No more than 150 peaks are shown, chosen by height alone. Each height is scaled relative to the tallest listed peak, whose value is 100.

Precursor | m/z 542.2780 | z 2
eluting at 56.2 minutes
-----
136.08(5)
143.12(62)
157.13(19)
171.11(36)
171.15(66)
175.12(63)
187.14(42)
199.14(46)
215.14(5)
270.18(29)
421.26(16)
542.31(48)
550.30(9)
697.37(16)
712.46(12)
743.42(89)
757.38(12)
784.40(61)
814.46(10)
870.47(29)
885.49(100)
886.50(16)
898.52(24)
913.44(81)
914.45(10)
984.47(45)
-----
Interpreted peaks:
ion	m/z
a2	143.12
b2	171.11
y1	175.12
y3	421.26
y4	550.30
y5	697.37
y6	784.40
y7	913.44
y7+i	914.45
y8	984.47
Match: VAESFEFVR
Probability: 99%
Modified residues: none
Monoisotopic mass: 1082.5397 Da
Mass error: +1.6 ppm
Share of listed intensity explained: 42%
Observed mass: 1082.541 Da
Order taken from the database: F7-V8

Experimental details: Ancient dental calculus from individuals at archaeological sites in the Eastern Eurasian steppe was analysed by shotgun proteomics to detect dietary milk proteins. The aim was to date the onset of ruminant and horse dairying across about 5000 years. The sample: organism: Homo sapiens (ancient); material: dental calculus; extract: demineralized, SP3 protein extraction. The proteins underwent trypsin digestion. Instrument = Q Exactive.